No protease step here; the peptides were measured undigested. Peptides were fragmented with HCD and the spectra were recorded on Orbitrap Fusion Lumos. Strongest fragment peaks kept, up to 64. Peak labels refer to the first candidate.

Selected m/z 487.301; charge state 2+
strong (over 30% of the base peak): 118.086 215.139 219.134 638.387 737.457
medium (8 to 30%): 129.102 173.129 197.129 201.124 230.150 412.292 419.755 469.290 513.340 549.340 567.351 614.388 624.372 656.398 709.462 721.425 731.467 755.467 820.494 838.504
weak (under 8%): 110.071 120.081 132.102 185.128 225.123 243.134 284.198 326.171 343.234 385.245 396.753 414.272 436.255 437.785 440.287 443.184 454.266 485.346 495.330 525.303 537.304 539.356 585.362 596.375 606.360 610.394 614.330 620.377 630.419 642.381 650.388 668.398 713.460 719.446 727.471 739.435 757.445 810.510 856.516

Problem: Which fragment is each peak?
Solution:
118.086 → y(1)
219.134 → y(2)
630.419 → y(6)
731.467 → y(7)
243.134 → b(2)
585.362 → b(5)
656.398 → b(6)
755.467 → b(7)
856.516 → b(8)
201.124 → y(2)-H2O
713.460 → y(7)-H2O
225.123 → b(2)-H2O
326.171 → b(3)-H2O
454.266 → b(4)-H2O
567.351 → b(5)-H2O
638.387 → b(6)-H2O
737.457 → b(7)-H2O
838.504 → b(8)-H2O
419.755 → b(8)-H2O^2
215.139 → a(2)
727.471 → a(7)
185.128 → internal-IA
230.150 → internal-TK
284.198 → internal-IAV
343.234 → internal-LTK
385.245 → internal-IAVT
412.292 → internal-KIAV
414.272 → internal-TKIA

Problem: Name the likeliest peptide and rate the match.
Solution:
- ELTKIAVTV (99%)

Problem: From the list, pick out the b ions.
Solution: b2, b5, b6, b7 and b8.

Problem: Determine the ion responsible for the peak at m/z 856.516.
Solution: Peak m/z 856.516 -> b(8): the first 8 residues (ELTKIAVT), charge 1+.

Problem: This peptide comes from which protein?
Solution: Wolframin (WFS1, O76024), residues 593 to 601.

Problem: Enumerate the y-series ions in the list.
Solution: y1, y2, y6 and y7.